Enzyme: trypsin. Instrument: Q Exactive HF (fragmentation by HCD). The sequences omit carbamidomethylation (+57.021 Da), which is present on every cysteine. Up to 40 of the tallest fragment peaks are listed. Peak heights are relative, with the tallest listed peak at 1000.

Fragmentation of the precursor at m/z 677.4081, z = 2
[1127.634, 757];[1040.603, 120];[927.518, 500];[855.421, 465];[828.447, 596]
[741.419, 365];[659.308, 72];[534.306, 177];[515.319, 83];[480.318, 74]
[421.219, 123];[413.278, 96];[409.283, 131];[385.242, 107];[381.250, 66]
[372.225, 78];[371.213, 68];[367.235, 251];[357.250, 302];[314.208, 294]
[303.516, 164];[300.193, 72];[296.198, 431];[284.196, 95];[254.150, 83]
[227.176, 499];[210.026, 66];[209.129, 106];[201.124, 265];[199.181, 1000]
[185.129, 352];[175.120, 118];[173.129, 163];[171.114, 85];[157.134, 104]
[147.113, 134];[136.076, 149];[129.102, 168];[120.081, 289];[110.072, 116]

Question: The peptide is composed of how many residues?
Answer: Length: 13 residues.

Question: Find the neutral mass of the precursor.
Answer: 1352.802 Da, which is the difference m/z − 1.00728 multiplied by 2.

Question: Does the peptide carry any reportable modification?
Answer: No.

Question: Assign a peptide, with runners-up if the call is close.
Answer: IISIVSPESAPIK
Probability: 0.99

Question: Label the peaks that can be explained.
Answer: 129.102 is y1-H2O, 147.113 is y1, 173.129 is int IS-CO, 199.181 is a2, 201.124 is int IS, 227.176 is b2, 296.198 is b3-H2O, 300.193 is int SIV, 314.208 is b3, 357.250 is y3, 371.213 is y7^2+, 409.283 is b4-H2O, 413.278 is int ISIV, 515.319 is y5, 741.419 is y7, 828.447 is y8, 927.518 is y9, 1040.603 is y10, 1127.634 is y11

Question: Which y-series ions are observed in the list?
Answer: y1, y3, y5, y7, y8, y9, y10 and y11.

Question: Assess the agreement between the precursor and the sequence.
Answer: Computed m/z 677.4030, giving +7.5 ppm error.

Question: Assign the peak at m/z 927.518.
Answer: The ion observed at m/z 927.518 is y9. It represents the last 9 residues (VSPESAPIK), charge 1+.

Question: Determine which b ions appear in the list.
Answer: b2 and b3.